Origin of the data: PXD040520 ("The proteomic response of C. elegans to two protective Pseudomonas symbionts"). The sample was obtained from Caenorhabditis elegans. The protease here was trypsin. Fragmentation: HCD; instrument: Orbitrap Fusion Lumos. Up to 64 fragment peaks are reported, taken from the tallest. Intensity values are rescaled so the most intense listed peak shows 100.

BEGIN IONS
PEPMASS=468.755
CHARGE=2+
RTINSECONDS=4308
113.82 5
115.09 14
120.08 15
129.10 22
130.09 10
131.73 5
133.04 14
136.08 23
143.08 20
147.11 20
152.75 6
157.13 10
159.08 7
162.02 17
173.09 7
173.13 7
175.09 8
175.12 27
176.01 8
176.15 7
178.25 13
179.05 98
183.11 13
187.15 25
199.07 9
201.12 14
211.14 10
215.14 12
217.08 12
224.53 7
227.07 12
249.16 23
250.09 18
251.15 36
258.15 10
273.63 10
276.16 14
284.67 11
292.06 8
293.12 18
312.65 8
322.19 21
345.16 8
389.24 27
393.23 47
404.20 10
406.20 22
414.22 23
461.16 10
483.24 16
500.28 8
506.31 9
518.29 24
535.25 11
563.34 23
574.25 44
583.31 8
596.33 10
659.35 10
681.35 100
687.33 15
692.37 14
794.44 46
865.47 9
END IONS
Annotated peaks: a2 at 115.09, y1-H2O at 129.10, y1-NH3 at 130.09, imm Y at 136.08, b2 at 143.08, y1 at 147.11, y2-H2O at 258.15, y2 at 276.16, y3 at 389.24, internal-IYE at 406.20, y4-H2O at 500.28, y4 at 518.29, internal-YEIE at 535.25, y5 at 681.35, y6 at 794.44, y7 at 865.47
Top candidate: AAIYEIEK - high, 99%
Modifications: none
Elemental formula: C43H69N9O14
Theoretical neutral mass: 935.4964 Da
Explained intensity: 33%
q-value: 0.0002
Protein: Zinc metalloproteinase nas-11 (nas-11, Q21432)
Protein's organism: Caenorhabditis elegans
Measured neutral mass: 935.495 Da
Order taken from the database: none